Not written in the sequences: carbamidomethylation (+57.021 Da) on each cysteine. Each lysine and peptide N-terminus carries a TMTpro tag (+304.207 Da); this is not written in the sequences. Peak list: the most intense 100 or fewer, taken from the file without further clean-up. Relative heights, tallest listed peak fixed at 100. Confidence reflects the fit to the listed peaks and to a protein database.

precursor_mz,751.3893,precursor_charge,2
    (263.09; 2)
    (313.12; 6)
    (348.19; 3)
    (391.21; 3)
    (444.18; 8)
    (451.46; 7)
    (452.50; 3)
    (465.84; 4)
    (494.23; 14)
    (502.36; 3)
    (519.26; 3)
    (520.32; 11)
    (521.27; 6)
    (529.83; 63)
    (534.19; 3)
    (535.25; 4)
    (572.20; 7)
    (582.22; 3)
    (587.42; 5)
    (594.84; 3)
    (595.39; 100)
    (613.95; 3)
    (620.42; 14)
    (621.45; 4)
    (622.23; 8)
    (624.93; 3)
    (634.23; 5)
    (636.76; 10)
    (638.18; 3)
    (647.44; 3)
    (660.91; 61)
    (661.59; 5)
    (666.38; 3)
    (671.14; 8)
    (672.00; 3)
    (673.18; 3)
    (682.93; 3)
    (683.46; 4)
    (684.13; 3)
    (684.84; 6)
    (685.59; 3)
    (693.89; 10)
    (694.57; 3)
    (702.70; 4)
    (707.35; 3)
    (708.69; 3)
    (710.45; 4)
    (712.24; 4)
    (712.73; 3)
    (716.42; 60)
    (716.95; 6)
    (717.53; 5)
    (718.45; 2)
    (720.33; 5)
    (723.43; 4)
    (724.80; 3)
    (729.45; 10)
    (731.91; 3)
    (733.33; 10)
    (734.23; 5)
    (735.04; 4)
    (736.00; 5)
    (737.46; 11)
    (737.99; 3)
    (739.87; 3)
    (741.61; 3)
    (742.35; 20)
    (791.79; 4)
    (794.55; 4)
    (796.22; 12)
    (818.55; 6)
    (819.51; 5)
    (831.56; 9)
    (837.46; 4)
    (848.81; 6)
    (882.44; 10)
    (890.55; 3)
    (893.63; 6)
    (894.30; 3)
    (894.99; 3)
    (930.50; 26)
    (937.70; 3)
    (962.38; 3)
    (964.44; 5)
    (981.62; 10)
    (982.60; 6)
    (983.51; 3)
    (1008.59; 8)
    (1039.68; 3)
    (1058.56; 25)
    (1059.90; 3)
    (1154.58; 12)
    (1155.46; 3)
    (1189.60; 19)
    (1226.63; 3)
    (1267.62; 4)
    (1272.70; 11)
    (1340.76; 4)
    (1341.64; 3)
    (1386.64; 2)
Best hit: VLNEAVGAMMY
Reliability: more likely than not
Not ruled out: none found
Annotation: y(2) at 313.12 | y(3) at 444.18 | y(5) at 572.20 | y(6) at 671.14 | b(5) at 831.56 | b(6) at 930.50 | b(8) at 1058.56 | b(9) at 1189.60 | y(6) 13C at 672.00

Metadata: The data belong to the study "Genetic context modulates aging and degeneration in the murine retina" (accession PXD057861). The material is from Mus musculus. Proteomics part of a multi-omics study of retinal aging across nine genetically diverse mouse strains (C57BL/6J, 129S1/SvImJ, NZO/HlLtJ, WSB/EiJ, CAST/EiJ, PWK/PhJ, NOD/ShiLtJ, A/J, BALB/cJ) at 4, 12 and 18+ months in both sexes. Retinal samples were randomized into TMTpro 16-plex multiplexes with a pooled carrier channel, so each run mixes strains and ages. The protein sample was treated with trypsin for digestion. Run on Orbitrap Eclipse, fragmented with CID. The fragment scans are low resolution (about ±0.5 m/z).